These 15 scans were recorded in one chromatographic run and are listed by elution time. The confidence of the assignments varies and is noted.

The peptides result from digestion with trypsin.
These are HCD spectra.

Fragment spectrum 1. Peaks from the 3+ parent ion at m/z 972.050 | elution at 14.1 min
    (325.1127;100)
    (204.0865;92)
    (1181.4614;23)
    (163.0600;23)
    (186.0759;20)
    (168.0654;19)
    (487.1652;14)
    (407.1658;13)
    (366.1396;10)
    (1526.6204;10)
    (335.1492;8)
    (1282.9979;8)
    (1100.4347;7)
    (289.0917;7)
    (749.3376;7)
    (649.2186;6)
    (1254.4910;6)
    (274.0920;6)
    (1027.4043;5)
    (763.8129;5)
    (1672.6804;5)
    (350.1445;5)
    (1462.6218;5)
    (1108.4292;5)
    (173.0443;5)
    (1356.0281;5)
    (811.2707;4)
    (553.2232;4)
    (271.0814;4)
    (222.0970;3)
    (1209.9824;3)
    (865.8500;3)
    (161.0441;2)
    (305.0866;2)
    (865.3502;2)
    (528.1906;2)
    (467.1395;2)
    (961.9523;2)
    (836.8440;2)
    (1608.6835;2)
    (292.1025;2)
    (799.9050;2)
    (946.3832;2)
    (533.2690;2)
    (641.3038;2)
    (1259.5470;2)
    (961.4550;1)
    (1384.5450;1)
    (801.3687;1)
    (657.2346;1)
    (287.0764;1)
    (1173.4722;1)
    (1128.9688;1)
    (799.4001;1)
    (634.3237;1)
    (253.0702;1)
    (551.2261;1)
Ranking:
  SNSSM(+15.99)HITDC(+57.02)R, glycosylated (about 1591 Da of glycan, composition uncertain)	probable
Neutral mass: 2913.128 Da
Interpreted peaks:
168.0654	HexNAc-2H2O oxonium
186.0759	HexNAc-H2O oxonium
204.0865	HexNAc oxonium
335.1492	y2
366.1396	HexHexNAc oxonium
528.1906	Hex2HexNAc oxonium
551.2261	y4
553.2232	y9-NH3^2
763.8129	Y1^2
801.3687	y6
836.8440	Y1+Fuc^2
865.3502	Y2^2
865.8500	Y2^2 M+1
946.3832	Y3^2
1027.4043	Y4^2
1108.4292	Y5^2
1526.6204	Y1
1672.6804	Y1+Fuc

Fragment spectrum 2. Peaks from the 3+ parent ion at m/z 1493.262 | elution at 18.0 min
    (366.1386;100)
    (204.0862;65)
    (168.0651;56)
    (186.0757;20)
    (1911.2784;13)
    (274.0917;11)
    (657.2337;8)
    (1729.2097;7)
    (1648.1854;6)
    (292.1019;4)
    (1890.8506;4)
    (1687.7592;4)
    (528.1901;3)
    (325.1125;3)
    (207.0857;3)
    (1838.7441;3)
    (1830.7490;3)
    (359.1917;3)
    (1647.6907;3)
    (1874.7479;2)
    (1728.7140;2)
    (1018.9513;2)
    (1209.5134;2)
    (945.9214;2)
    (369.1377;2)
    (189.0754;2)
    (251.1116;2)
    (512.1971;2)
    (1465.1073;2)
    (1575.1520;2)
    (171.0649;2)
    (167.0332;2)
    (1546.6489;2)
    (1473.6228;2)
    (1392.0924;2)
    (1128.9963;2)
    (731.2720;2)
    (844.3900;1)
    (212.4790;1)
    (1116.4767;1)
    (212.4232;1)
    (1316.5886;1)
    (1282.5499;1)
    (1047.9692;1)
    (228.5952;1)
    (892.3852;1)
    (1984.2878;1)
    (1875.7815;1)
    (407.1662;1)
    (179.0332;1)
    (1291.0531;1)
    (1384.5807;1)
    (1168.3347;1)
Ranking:
  NASVSISHNSC(+57.02)TAPDK with an N-glycan of composition HexNAc6Hex7Fuc1NeuAc1 (+2789.999 Da); the site is not settled	probable
Neutral mass: 4476.764 Da
Interpreted peaks:
168.0651	HexNAc-2H2O oxonium
186.0757	HexNAc-H2O oxonium
204.0862	HexNAc oxonium
274.0917	NeuAc-H2O oxonium
292.1019	NeuAc oxonium
359.1917	y3
366.1386	HexHexNAc oxonium
512.1971	HexHexNAcFuc oxonium
528.1901	Hex2HexNAc oxonium
657.2337	HexHexNAcNeuAc oxonium
844.3900	Y0^2
892.3852	y8
945.9214	Y1^2
1018.9513	Y1+Fuc^2
1116.4767	y10
1209.5134	Y4^2
1316.5886	y12
1687.7592	Y0
1890.8506	Y1

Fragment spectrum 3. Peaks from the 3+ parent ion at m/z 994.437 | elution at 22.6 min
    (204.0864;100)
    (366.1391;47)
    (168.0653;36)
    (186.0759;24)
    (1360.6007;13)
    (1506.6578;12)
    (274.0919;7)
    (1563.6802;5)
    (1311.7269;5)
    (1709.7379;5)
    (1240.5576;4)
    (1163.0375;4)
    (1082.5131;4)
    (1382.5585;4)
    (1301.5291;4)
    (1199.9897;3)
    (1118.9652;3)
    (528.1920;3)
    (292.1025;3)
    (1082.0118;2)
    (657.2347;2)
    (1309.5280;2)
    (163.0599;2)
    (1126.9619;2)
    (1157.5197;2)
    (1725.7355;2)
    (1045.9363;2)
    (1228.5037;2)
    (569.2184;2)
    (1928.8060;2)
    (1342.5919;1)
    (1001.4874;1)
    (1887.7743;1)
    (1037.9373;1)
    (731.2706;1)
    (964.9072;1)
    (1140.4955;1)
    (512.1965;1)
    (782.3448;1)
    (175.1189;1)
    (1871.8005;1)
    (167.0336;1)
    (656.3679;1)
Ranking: no confident match
Neutral mass: 2980.289 Da

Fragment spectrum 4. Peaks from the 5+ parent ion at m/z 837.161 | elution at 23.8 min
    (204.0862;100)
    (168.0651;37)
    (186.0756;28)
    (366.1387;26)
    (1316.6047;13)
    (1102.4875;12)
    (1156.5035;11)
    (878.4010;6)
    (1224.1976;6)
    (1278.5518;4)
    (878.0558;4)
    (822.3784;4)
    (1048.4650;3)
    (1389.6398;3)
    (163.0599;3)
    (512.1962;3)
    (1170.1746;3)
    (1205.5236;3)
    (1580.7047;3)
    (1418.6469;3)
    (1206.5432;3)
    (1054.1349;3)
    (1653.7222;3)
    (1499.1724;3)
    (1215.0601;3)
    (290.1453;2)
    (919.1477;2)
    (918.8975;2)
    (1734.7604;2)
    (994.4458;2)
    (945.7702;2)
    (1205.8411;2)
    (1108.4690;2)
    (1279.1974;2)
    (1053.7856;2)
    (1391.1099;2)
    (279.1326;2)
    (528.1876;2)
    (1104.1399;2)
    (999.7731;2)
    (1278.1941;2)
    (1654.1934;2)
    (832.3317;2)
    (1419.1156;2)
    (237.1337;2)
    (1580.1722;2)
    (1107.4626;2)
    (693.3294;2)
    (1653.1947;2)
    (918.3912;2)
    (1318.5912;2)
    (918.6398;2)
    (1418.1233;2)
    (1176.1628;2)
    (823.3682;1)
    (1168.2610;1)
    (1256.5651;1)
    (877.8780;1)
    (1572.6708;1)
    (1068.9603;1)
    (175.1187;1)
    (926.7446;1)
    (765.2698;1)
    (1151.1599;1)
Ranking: no reliable match
Neutral mass: 4180.769 Da

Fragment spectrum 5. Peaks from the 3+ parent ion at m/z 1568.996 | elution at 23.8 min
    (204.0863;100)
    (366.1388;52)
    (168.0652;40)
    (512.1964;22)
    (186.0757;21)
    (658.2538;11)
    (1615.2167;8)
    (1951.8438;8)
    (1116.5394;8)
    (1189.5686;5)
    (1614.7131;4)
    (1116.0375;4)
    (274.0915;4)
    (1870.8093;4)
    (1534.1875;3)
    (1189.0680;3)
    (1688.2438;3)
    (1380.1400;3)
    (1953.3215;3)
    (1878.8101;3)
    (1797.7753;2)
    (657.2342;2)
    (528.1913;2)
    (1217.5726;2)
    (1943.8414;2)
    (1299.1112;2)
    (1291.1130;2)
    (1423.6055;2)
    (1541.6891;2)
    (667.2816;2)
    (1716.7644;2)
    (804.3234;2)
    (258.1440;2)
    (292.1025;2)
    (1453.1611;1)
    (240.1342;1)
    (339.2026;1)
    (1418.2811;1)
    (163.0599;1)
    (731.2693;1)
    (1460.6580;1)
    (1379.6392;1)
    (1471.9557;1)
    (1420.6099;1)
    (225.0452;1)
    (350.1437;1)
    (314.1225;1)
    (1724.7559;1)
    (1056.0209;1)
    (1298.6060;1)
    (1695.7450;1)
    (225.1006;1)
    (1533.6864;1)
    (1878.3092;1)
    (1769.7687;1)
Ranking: unassigned
Neutral mass: 4703.966 Da

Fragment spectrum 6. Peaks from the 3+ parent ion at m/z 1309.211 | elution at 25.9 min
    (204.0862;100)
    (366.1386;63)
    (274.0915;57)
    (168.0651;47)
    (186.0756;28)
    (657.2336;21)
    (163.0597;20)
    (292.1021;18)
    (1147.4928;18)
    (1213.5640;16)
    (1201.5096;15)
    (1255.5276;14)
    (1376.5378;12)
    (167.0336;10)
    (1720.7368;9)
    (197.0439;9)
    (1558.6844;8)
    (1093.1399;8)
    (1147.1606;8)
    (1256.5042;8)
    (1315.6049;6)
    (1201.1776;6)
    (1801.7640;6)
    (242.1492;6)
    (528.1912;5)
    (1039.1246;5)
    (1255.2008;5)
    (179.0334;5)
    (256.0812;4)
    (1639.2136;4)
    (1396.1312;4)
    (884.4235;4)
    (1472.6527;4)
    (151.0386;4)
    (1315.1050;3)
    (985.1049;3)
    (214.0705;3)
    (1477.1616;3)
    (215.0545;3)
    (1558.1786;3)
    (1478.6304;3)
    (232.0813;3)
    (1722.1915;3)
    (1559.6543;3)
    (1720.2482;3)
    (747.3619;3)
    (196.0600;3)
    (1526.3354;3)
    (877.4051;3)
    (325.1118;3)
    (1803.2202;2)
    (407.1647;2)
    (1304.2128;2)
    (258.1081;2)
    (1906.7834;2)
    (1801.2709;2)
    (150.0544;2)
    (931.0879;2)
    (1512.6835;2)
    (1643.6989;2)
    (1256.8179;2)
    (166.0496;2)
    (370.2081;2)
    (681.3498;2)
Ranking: unidentified
Neutral mass: 3924.611 Da

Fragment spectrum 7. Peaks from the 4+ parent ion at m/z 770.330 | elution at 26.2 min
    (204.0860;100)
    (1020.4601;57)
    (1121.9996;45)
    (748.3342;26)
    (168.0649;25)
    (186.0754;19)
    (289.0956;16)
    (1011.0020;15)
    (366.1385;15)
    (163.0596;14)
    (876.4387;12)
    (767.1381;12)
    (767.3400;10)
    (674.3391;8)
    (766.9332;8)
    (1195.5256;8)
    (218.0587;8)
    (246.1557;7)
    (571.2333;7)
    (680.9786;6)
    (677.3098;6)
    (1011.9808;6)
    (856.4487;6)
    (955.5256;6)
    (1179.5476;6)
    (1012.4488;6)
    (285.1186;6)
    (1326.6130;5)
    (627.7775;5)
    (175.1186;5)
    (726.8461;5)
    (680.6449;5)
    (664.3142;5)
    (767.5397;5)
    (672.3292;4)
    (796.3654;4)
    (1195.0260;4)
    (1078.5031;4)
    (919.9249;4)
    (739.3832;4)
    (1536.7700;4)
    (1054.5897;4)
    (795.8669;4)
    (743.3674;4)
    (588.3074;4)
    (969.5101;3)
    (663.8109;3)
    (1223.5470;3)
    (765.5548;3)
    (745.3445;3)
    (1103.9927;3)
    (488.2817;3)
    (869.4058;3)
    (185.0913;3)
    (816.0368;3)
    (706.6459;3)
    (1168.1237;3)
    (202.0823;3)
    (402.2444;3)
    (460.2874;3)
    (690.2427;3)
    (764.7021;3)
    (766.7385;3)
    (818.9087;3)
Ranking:
  N(+1038.38)STFTYFTSDHGGHLEAR	probable
Theoretical neutral mass: 3077.2884 Da
Neutral mass: 3077.291 Da
Interpreted peaks:
168.0649	HexNAc-2H2O oxonium
175.1186	y1
186.0754	HexNAc-H2O oxonium
202.0823	b2
204.0860	HexNAc oxonium
246.1557	y2
285.1186	b3-H2O
366.1385	HexHexNAc oxonium
488.2817	y4
663.8109	y12^2
664.3142	y12^2 M+1
680.6449	Y0^3
680.9786	Y0^3 M+1
739.3832	y7
745.3445	y13^2
748.3342	Y1^3
795.8669	y14^2
796.3654	y14^2 M+1
816.0368	Y2^3
869.4058	y15^2
876.4387	y8
919.9249	y16^2
1020.4601	Y0^2
1078.5031	y10
1121.9996	Y1^2
1179.5476	y11
1195.0260	Y1+Fuc^2
1195.5256	Y1+Fuc^2 M+1
1223.5470	Y2^2
1326.6130	y12

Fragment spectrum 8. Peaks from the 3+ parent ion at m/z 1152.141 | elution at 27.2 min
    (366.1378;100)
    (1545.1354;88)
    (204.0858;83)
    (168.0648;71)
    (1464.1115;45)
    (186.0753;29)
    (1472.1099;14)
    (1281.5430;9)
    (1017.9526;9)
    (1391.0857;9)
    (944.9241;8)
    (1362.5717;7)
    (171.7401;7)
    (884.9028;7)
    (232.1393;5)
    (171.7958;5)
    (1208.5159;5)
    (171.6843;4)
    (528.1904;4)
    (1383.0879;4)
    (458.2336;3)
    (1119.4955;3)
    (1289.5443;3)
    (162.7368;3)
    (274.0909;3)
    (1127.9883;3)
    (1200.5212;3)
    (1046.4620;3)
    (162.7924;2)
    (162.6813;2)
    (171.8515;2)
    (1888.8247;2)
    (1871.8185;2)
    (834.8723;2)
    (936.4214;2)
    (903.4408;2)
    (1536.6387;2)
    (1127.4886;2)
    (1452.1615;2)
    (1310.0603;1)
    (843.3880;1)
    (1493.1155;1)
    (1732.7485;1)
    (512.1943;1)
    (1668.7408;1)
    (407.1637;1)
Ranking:
  GFN(+1768.64)FSTESMARPEGR	probable
Theoretical neutral mass: 3453.4023 Da
Neutral mass: 3453.401 Da
Interpreted peaks:
168.0648	HexNAc-2H2O oxonium
186.0753	HexNAc-H2O oxonium
204.0858	HexNAc oxonium
232.1393	y2
366.1378	HexHexNAc oxonium
458.2336	y4
512.1943	HexHexNAcFuc oxonium
528.1904	Hex2HexNAc oxonium
843.3880	Y0^2
903.4408	y8
944.9241	Y1^2
1017.9526	Y1+Fuc^2
1046.4620	Y2^2
1119.4955	Y2+Fuc^2
1127.4886	Y3^2
1127.9883	Y3^2 M+1
1208.5159	Y4^2
1289.5443	Y5^2
1888.8247	Y1

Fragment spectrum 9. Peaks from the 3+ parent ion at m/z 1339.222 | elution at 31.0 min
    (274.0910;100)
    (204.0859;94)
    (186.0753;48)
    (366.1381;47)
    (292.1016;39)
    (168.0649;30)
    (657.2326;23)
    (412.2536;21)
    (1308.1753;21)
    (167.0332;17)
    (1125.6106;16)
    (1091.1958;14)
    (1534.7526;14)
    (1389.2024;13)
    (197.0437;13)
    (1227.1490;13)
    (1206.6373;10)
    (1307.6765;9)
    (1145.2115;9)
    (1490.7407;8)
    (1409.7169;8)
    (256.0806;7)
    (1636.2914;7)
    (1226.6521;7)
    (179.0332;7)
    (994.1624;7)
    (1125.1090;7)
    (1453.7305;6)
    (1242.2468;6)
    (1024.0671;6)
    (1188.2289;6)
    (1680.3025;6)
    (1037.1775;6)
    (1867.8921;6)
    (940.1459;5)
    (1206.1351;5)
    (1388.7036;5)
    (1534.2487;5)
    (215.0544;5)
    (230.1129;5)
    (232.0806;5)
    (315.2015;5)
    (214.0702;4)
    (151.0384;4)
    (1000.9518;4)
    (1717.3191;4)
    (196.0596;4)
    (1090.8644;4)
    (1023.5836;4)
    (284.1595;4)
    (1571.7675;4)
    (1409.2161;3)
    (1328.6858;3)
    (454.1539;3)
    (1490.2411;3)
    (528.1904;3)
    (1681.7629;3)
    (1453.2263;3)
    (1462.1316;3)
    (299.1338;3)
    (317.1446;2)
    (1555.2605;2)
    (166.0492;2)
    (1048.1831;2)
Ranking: not identified
Neutral mass: 4014.644 Da

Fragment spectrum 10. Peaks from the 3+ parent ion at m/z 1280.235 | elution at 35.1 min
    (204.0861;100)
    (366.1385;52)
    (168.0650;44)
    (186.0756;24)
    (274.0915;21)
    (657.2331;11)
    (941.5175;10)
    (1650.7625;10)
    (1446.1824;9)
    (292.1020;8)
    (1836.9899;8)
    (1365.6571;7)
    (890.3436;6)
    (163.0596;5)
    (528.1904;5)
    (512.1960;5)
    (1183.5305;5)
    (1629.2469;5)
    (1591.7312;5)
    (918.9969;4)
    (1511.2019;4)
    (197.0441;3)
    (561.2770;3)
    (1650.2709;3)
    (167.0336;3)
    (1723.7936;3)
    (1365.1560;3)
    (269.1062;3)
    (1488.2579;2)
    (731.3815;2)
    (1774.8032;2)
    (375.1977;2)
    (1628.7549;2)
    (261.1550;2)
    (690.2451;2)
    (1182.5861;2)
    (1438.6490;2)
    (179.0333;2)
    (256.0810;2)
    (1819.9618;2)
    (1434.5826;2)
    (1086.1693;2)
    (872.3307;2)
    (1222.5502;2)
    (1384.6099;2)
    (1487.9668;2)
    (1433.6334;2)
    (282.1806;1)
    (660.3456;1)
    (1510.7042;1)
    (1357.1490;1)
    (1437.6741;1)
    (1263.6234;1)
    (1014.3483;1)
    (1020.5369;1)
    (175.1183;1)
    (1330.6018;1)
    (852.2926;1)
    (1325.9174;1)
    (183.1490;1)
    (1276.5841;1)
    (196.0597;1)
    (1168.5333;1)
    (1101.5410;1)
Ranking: unidentified
Neutral mass: 3837.683 Da

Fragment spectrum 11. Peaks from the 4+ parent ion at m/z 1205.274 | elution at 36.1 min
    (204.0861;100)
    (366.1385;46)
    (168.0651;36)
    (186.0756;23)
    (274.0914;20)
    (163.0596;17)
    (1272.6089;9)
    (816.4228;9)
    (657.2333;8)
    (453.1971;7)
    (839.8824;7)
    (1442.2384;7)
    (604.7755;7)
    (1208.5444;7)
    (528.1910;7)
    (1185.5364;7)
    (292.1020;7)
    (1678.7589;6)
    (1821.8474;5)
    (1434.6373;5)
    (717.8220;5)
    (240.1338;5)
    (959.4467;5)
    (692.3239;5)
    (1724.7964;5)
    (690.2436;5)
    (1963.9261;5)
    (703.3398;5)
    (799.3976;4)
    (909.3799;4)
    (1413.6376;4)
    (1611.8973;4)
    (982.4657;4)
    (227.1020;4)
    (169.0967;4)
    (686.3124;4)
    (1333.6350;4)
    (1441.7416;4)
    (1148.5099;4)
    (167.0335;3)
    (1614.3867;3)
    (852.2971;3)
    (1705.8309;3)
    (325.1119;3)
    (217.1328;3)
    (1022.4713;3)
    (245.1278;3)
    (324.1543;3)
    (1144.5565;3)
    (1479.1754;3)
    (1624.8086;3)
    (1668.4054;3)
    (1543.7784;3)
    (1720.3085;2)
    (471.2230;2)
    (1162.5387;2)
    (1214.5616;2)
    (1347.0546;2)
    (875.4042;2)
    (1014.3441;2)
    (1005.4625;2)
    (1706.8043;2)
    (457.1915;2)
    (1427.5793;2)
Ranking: none found
Neutral mass: 4817.067 Da

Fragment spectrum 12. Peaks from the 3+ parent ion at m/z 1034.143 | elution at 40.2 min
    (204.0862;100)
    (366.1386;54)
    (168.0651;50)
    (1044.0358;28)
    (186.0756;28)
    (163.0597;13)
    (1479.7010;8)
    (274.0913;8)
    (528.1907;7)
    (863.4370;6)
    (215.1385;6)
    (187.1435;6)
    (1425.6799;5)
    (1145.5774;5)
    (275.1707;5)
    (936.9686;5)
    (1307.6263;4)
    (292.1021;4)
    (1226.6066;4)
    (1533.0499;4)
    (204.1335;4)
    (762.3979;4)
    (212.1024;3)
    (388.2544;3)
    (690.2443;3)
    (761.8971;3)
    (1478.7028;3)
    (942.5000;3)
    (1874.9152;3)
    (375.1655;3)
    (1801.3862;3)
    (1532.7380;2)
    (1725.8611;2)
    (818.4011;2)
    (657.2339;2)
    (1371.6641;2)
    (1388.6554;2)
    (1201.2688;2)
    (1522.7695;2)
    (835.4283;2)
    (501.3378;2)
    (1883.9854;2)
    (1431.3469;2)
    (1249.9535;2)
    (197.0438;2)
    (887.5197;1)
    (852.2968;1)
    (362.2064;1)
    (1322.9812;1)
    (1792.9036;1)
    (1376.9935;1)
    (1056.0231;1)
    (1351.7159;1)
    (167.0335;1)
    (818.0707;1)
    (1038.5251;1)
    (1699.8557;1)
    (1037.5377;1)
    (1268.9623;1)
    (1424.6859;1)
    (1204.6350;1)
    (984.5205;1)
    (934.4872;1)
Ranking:
  TLFPNYFNGSEIIIAGK plus an N-glycan near 1216 Da; its composition is open	probable
Neutral mass: 3099.407 Da
Interpreted peaks:
168.0651	HexNAc-2H2O oxonium
186.0756	HexNAc-H2O oxonium
187.1435	a2
204.0862	HexNAc oxonium
204.1335	y2
212.1024	internal PN
215.1385	b2
275.1707	y3
362.2064	b3
366.1386	HexHexNAc oxonium
375.1655	internal PNY
388.2544	y4
501.3378	y5
528.1907	Hex2HexNAc oxonium
761.8971	y14^2
762.3979	y14^2 M+1
818.0707	Y3^3
818.4011	Y3^3 M+1
835.4283	y15^2
887.5197	y9
942.5000	Y0^2
1044.0358	Y1^2
1145.5774	Y2^2
1226.6066	Y3^2
1307.6263	Y4^2
1388.6554	Y5^2
1479.7010	b13-NH3
1883.9854	Y0

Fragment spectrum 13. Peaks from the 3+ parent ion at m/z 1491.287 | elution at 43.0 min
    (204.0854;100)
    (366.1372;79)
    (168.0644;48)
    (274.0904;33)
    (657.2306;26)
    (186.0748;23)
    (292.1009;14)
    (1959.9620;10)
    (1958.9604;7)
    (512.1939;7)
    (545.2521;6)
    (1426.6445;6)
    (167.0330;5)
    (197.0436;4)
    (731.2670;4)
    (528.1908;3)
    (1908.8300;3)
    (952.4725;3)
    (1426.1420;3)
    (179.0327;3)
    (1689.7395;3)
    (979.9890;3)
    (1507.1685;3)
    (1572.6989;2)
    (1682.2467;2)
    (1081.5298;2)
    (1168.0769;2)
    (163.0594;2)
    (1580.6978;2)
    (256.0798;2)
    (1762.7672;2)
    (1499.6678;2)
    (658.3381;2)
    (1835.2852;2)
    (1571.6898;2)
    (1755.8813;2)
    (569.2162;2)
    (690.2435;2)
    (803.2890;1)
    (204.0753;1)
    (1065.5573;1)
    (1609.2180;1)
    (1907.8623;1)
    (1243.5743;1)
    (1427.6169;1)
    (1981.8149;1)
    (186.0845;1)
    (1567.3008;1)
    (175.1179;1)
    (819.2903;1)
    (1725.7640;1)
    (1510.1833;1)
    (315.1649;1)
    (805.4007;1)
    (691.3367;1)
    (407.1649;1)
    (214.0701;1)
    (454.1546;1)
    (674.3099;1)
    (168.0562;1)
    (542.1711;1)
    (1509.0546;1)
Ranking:
  YLGN(+2715.96)ATAIFFLPDEGK	probable
Theoretical neutral mass: 4470.8505 Da
Neutral mass: 4470.839 Da
Interpreted peaks:
168.0644	HexNAc-2H2O oxonium
186.0748	HexNAc-H2O oxonium
186.0845	internal NA
204.0854	HexNAc oxonium
274.0904	NeuAc-H2O oxonium
292.1009	NeuAc oxonium
315.1649	y3-H2O
366.1372	HexHexNAc oxonium
512.1939	HexHexNAcFuc oxonium
528.1908	Hex2HexNAc oxonium
545.2521	y5
657.2306	HexHexNAcNeuAc oxonium
658.3381	y6
674.3099	b7-NH3
691.3367	b7
805.4007	y7
952.4725	y8
979.9890	Y1^2
1065.5573	y9
1081.5298	b10-NH3
1243.5743	Y4^2
1755.8813	Y0
1958.9604	Y1
1959.9620	Y1 M+1

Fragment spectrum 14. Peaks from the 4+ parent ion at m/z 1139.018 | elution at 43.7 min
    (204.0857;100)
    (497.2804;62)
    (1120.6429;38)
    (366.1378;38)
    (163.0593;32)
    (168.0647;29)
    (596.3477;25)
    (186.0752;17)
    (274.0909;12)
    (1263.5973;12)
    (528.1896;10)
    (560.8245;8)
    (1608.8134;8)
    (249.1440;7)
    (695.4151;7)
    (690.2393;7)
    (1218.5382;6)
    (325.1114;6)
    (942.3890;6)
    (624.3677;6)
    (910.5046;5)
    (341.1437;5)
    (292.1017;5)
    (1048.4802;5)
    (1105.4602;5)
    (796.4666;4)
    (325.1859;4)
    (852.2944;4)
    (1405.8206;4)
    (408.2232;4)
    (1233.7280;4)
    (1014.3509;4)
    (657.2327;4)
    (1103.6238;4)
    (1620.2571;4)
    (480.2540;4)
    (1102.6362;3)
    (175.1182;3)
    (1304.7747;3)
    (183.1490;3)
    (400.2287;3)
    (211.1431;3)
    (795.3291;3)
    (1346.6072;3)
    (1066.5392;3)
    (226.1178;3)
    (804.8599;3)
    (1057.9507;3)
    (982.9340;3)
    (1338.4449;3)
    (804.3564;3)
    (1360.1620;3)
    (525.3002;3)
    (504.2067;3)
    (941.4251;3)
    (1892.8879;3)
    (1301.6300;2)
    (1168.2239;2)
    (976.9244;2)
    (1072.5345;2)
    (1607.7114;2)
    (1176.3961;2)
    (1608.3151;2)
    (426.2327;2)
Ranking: no reliable match
Neutral mass: 4552.043 Da

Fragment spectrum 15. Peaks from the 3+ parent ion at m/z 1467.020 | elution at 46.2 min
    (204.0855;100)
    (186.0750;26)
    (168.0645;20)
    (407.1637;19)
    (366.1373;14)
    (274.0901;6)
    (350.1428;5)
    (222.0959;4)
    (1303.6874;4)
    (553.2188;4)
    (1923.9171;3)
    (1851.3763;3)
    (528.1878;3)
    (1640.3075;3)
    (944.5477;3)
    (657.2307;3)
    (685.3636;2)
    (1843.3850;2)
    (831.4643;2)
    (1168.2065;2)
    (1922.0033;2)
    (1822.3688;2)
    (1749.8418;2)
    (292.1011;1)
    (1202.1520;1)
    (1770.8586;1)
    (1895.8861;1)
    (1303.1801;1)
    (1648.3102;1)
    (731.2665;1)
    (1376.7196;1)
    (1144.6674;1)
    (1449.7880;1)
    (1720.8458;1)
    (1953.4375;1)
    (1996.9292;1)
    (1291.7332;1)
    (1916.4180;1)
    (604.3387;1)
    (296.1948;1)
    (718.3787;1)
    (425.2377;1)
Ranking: unassigned
Neutral mass: 4398.038 Da